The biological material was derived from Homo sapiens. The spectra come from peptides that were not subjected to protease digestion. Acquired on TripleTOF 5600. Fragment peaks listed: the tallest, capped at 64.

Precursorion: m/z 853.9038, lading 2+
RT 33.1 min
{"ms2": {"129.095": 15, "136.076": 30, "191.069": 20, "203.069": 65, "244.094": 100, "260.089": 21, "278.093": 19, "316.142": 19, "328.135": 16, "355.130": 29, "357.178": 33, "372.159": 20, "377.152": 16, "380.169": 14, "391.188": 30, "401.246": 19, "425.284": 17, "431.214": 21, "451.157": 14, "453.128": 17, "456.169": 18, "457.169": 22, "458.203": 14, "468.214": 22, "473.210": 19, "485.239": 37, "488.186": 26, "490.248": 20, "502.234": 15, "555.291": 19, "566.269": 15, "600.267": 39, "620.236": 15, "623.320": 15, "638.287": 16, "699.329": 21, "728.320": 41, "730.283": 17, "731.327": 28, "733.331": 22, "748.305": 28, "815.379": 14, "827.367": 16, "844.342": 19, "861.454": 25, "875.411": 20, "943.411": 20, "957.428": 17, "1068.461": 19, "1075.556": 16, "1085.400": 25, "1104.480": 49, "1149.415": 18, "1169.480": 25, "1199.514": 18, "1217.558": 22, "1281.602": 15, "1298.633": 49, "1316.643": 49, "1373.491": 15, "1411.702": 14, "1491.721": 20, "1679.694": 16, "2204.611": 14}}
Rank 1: DQIQDQFNDLVISDG (prob. 99%)
Monoisotopic mass: 1705.7795 Da; Error: +7.9 ppm; Explained intensity: 47%; Bonds covered: 11 of 14; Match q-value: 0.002; Protein: Polyadenylate-binding protein-interacting protein 2 (PAIP2, Q9BPZ3); Location: 85-99; Species: Homo sapiens
Annotation: y2+ = 191.069, int. SD = 203.069, b2+ = 244.094, y3-H2O+ = 260.089, y3+ = 278.093, b3+ = 357.178, int. QDQ = 372.159, int. FND = 377.152, y4+ = 391.188, b4-NH3+ = 468.214, b4+ = 485.239, y5+ = 490.248, b5+ = 600.267, b6+ = 728.320, y8-NH3+ = 815.379, b7+ = 875.411, b9+ = 1104.480, b10-H2O+ = 1199.514, b10+ = 1217.558, b11-H2O+ = 1298.633, b11+ = 1316.643, b12-H2O+ = 1411.702